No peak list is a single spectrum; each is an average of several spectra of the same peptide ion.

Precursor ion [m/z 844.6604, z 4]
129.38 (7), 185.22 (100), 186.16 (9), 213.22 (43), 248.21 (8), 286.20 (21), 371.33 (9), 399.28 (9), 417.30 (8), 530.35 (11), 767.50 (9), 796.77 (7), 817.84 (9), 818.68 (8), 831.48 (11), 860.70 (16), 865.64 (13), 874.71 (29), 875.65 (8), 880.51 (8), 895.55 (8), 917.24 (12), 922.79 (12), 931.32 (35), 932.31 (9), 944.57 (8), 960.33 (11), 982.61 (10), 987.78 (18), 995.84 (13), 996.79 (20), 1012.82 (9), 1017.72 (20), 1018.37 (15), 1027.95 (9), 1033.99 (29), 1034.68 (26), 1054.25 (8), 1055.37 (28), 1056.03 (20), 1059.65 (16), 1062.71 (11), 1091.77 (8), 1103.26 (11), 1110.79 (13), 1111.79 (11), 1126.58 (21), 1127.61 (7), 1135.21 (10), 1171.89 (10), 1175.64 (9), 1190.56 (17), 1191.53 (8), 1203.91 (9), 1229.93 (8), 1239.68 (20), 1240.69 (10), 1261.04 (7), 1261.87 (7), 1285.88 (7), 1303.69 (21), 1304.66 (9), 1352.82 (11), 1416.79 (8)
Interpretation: VIIGDIMIDHSGPMLETHLLMDIGM(ox)M(ox)TMTK
Confidence: 35%
Alternative assignments: VIIGDIMIDHSGPMLETHLLMDIGMM(ox)TM(ox)TK (confidence 30%); VIIGDIMIDHSGPMLETHLLMDIGM(ox)MTM(ox)TK (confidence 30%)
The doubt is over which residue is modified.
What each peak is, taking the likeliest candidate: 248.21 (y2), 831.48 (y7), 944.57 (y8), 1059.65 (y9), 530.35 (y9²⁺), 1190.56 (y10), 1303.69 (y11), 1416.79 (y12), 1091.77 (y19²⁺), 1135.21 (y20²⁺), 1203.91 (y21²⁺), 1261.04 (y22²⁺), 922.79 (y24³⁺), 1017.72 (y27³⁺), 1055.37 (y28³⁺), 213.22 (b2), 1054.25 (y18-H2O²⁺), 185.22 (a2), 960.33 (y25³⁺ or b26-H2O³⁺), 1191.53 (y10+i), 1304.66 (y11+i)

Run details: The material is from Zea mays. The peptide ions were fragmented by HCD. The fragment scans are low resolution (about ±0.5 m/z).